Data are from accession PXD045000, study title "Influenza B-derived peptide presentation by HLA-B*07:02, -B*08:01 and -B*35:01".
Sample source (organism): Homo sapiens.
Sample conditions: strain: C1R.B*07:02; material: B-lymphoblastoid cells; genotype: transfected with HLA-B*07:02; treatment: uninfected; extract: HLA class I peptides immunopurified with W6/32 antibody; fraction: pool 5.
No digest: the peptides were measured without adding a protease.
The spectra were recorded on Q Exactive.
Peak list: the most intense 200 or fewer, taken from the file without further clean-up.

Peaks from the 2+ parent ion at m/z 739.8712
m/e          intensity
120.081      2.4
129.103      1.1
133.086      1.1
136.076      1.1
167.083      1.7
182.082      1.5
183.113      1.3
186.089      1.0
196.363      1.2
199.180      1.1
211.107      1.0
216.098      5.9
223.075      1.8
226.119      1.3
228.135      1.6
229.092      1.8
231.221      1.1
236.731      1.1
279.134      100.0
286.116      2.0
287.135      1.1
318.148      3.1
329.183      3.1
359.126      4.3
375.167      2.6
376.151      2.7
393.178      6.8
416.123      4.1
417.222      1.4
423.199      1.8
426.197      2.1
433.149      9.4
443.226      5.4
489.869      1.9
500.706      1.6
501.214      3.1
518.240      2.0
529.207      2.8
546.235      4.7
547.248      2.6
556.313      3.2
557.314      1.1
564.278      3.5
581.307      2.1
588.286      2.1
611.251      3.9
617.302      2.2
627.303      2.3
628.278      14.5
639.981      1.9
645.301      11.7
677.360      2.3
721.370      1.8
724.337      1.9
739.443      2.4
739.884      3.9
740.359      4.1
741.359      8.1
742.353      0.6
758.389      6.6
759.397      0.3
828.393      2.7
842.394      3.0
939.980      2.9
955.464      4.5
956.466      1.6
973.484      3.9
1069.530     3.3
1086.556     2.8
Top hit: NNGM[+15.9949]IVISQLNPY (confidence 0.99)
Modifications: oxidation on M4
Bond coverage: 10 of 12
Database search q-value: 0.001
Protein match: Adhesion G protein-coupled receptor L2 (ADGRL2, O95490)
Residues: 282-294
Measured neutral mass: 1477.728 Da
Residues whose order the peaks leave open: S8-Q9
Interpreted peaks: imm Y 136.076, y1 182.082, SQ internal 216.098, LN internal 228.135, b2 229.092, y2 279.134, b3 286.116, GM[+15.9949]I internal 318.148, ISQ internal 329.183, y3-H2O 375.167, y3-NH3 376.151, y3 393.178, b4-NH3 416.123, b4 433.149, SQLN internal 443.226, a5 518.240, b5-NH3 529.207, b5 546.235, b6-CH4SO 581.307, y5-NH3 617.302, b6-H2O 627.303, b6-NH3 628.278, b6 645.301, b7 758.389, b7 isotope 759.397, b8-NH3 828.393, b9-H2O 955.464, b9-H2O isotope 956.466, b9 973.484, b10-NH3 1069.530, b10 1086.556